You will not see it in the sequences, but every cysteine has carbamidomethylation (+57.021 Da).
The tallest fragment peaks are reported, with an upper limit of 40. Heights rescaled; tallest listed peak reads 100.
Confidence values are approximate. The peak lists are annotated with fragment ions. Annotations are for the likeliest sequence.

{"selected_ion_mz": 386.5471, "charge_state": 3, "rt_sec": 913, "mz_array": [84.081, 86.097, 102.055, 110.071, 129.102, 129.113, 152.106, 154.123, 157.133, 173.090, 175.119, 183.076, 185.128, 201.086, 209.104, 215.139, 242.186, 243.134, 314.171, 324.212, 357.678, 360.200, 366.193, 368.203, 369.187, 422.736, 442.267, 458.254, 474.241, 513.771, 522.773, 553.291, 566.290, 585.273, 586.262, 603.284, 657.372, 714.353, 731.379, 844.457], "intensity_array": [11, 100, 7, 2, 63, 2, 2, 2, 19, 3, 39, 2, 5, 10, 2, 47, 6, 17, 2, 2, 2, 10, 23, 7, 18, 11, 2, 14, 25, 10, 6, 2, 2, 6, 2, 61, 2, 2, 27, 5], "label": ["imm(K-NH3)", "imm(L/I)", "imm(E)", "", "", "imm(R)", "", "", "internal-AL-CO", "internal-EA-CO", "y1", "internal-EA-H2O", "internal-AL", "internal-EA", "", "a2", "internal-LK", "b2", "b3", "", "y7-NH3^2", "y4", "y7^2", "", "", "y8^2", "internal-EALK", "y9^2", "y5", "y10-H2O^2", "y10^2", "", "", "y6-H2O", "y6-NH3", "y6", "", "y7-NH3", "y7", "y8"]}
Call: LEALKENGGAR
Confidence: high, 99%
Lower-ranked matches: none
Modifications: none | Formula: C48H84N16O17 | Precursor error: -0.5 ppm | Explained intensity: 82% | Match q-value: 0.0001 | Protein match: Apolipoprotein A-I (APOA1, P02647) | Location: 202-212 | Species: Homo sapiens | Measured neutral mass: 1156.619 Da | Order taken from the database: G8-A10

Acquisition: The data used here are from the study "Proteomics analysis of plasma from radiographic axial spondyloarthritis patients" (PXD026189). Derived from Homo sapiens. Conditions of this sample: material: depleted plasma; time: baseline; treatment: none (pre-treatment); clinical group: axial spondyloarthritis, non-responder. Protease for the digest: trypsin. Analysis was carried out on Q Exactive HF.